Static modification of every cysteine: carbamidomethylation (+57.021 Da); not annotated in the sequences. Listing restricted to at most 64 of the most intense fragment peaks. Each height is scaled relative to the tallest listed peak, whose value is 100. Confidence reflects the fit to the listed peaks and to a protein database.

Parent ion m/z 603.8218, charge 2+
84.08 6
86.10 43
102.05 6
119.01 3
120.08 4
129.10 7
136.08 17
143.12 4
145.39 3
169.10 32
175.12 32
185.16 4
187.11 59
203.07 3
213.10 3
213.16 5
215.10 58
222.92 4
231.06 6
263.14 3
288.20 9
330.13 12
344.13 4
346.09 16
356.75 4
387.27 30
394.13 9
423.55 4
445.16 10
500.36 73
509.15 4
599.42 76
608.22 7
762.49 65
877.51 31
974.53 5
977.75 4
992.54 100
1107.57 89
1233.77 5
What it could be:
  VDDDYVLVLR, probability 99%
Calculated mass: 1205.6292 Da; Error: -0.1 ppm; Matched intensity: 89%; Bond coverage: 9 of 9; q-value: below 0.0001; Organism: Nitrososphaera viennensis; Observed mass: 1205.629 Da; Residues the ladder does not order: none
Interpreted peaks: [(86.10, "immonium L/I"), (136.08, "immonium Y"), (175.12, "y1"), (185.16, "int. VL-CO"), (187.11, "a2"), (213.16, "int. VL"), (215.10, "b2"), (231.06, "int. DD"), (263.14, "int. YV"), (288.20, "y2"), (330.13, "b3"), (346.09, "int. DDD"), (387.27, "y3"), (394.13, "int. DDY"), (445.16, "b4"), (500.36, "y4"), (509.15, "int. DDDY"), (599.42, "y5"), (608.22, "b5"), (762.49, "y6"), (877.51, "y7"), (974.53, "y8-H2O"), (992.54, "y8"), (1107.57, "y9")]

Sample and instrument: Sample source (organism): Nitrososphaera viennensis EN76. Recorded for this sample: strain: EN76; material: cells; treatment: copper limitation (TETA chelator); time: 13 days; extract: TRIzol protein extract. Proteins were subjected to digestion with trypsin. The mass spectrometer was Q Exactive Plus. Charge deconvolution was applied to those fragments whose charge was readable.